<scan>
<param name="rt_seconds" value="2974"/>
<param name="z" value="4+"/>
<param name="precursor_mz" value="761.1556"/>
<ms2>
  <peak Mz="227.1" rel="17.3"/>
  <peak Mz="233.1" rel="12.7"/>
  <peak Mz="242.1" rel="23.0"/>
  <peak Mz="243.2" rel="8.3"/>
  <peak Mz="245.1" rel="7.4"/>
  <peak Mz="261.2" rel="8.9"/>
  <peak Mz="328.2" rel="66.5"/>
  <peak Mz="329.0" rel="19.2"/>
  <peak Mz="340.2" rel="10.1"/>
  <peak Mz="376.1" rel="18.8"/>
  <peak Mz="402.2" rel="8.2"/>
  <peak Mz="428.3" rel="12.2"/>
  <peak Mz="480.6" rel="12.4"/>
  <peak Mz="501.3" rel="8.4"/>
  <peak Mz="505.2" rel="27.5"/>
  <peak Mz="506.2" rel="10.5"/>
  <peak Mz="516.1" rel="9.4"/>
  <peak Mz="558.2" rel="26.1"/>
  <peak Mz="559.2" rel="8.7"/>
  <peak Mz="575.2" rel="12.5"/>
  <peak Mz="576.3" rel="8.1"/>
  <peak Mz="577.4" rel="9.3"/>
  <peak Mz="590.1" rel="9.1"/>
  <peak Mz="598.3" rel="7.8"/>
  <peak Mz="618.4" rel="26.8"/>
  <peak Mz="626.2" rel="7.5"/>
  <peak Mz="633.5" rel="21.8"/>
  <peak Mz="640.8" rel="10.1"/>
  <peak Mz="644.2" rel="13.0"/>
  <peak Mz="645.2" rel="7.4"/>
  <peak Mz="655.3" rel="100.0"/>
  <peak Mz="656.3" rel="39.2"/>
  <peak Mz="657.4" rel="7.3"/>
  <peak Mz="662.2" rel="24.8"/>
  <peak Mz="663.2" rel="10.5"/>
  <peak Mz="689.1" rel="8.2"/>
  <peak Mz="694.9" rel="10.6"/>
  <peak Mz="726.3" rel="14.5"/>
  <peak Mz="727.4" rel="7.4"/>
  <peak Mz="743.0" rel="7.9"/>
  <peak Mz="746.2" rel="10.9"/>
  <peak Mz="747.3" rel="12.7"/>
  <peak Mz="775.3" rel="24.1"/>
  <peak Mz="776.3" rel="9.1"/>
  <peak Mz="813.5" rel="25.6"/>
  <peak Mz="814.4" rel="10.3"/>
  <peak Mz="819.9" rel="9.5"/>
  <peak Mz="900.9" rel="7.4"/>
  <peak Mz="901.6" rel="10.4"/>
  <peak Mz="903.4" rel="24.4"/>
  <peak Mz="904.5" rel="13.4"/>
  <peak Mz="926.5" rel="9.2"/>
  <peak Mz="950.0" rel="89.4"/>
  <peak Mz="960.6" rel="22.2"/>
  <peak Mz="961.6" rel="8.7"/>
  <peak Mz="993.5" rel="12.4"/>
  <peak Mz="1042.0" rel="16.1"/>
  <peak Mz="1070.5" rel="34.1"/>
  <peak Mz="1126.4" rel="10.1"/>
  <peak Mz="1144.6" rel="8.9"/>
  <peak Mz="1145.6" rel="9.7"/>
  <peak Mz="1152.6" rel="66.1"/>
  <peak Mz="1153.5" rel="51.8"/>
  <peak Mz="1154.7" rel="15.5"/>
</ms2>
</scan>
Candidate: KLADFSLQGPSPYDEIKPEISAPGVNIR
Probability: 0.99
Could also be: none close
Precursor mass error: +2.1 ppm; Explained intensity: 70%; Organism: Bacillus subtilis; Measured neutral mass: 3040.593 Da; Order not fixed by the main ion series: K1-L2, A3-D4, D14-I16, P18-E19, N26-R28
Ion assignments:
242.1	b2
328.2	y6 2+
402.2	y3
428.3	b4
480.6	b9 2+
501.3	y4
558.2	y5
559.2	y5 M+1
575.2	b5
640.8	y12 2+
644.2	b6-H2O
655.3	y6
656.3	y6 M+1
662.2	b6
663.2	b6 M+1
694.9	y19 3+
726.3	y7
727.4	y7 M+1
747.3	a7
775.3	b7
776.3	b7 M+1
813.5	y8
814.4	y8 M+1
819.9	y15 2+
900.9	y16 2+
903.4	b8
904.5	b8 M+1
926.5	y9
950.0	y17 2+
993.5	y18 2+
1042.0	y19 2+
1070.5	y20 2+
1144.6	b11
1152.6	y11
1153.5	y11 M+1

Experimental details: The analysed material came from Bacillus subtilis subsp. subtilis NCIB 3610 = ATCC 6051 = DSM 10. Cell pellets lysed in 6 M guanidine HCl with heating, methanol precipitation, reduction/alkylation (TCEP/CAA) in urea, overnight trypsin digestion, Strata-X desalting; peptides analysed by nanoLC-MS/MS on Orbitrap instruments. Sample details: strain: NCIB 3610; material: pellicle biofilm cells; time: 32 h. The peptides result from digestion with trypsin. Fragmentation method: HCD. Fragment m/z values are accurate only to about 0.5.